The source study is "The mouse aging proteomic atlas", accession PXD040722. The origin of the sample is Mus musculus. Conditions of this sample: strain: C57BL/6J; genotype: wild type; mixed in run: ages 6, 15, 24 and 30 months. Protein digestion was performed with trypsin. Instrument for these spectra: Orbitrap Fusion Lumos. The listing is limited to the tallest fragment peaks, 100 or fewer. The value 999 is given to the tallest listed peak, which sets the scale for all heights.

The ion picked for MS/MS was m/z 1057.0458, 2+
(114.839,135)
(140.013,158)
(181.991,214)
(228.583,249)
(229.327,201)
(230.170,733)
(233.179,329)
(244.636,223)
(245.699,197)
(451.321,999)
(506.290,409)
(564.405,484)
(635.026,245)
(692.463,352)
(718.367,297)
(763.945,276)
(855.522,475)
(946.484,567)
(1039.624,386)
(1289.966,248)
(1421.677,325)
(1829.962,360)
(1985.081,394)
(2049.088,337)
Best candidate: [+304.2071]-SNM[+15.9949]EIDM[+15.9949]TYQLK[+304.2071] 0.90
Modified residues: a TMTpro tag on the N-terminus, oxidation on M3, oxidation on M7 and a TMTpro tag on K12
Chemical formula: C78[13C]14H151N17[15N]4O30S2
Theoretical neutral mass: 2112.0728 Da
Explained intensity: 42%
Cleavages seen: 5 of 11
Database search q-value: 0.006
Measured neutral mass: 2112.077 Da
Assigned peaks: 451.321 y1, 506.290 b2, 564.405 y2, 692.463 y3, 718.367 b4-64, 855.522 y4, 946.484 b6-64